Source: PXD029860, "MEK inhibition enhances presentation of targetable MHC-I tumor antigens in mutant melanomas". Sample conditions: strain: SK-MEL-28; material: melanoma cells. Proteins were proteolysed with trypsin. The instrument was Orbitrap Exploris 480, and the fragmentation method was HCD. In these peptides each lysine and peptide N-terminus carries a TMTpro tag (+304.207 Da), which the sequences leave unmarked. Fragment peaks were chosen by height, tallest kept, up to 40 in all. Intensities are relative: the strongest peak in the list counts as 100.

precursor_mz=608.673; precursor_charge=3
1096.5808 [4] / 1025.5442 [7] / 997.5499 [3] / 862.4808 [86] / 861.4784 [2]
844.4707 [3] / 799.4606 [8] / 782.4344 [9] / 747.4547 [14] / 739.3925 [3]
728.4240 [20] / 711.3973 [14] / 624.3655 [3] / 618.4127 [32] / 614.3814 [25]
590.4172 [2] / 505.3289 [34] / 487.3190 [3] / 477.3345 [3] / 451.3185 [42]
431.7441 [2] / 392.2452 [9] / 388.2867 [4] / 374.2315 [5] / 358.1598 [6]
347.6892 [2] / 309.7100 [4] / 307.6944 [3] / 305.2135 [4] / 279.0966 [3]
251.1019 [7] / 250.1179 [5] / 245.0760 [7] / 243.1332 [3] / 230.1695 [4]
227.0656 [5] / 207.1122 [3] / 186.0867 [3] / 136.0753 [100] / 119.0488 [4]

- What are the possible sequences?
  SILEDYANYK [high]

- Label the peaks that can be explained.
  m/z 136.0753: Y immonium
m/z 186.0867: internal AN
m/z 227.0656: internal ED-H2O
m/z 243.1332: internal LE
m/z 245.0760: internal ED
m/z 251.1019: internal DY-CO
m/z 279.0966: internal DY
m/z 305.2135: cleaved tag
m/z 307.6944: y2^2+
m/z 358.1598: internal LED
m/z 392.2452: b1
m/z 451.3185: y1
m/z 477.3345: a2
m/z 487.3190: b2-H2O
m/z 505.3289: b2
m/z 590.4172: a3
m/z 614.3814: y2
m/z 618.4127: b3
m/z 711.3973: y3-NH3
m/z 728.4240: y3
m/z 747.4547: b4
m/z 782.4344: y4-NH3
m/z 799.4606: y4
m/z 844.4707: b5-H2O
m/z 862.4808: b5
m/z 997.5499: a6
m/z 1025.5442: b6
m/z 1096.5808: b7

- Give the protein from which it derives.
  Mortality factor 4-like protein 1 (MORF4L1, Q9UBU8), residues 231 to 240.

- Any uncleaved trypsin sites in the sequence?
  None.

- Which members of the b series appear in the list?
  b1, b2, b3, b4, b5, b6 and b7.